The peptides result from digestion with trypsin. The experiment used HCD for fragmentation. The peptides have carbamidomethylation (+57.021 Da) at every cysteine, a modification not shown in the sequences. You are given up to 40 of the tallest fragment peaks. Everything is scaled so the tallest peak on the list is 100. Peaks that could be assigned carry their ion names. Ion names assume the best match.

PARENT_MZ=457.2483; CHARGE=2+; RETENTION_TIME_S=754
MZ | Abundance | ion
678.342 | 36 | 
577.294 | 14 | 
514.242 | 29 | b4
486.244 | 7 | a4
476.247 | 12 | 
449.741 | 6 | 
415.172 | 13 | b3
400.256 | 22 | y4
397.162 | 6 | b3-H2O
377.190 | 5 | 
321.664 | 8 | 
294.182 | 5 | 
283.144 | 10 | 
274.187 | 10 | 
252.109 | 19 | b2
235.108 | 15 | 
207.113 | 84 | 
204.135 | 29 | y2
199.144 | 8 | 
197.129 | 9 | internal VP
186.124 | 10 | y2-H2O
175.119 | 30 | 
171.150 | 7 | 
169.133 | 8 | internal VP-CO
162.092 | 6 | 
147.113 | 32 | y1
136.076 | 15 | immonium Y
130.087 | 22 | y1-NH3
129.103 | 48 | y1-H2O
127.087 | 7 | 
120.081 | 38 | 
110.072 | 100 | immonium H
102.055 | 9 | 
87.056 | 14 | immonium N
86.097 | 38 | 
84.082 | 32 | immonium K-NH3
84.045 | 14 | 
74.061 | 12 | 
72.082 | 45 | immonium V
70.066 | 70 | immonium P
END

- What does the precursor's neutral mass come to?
  Taking the proton mass 1.00728 off the m/z and then multiplying by 2 gives 912.482 Da.

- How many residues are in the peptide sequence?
  8 residues long.

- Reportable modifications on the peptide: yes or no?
  No reportable modification.

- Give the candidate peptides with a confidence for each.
  HNYVPVGK (confidence 0.99)

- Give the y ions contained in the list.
  y1, y2 and y4.

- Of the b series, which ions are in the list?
  b2, b3 and b4.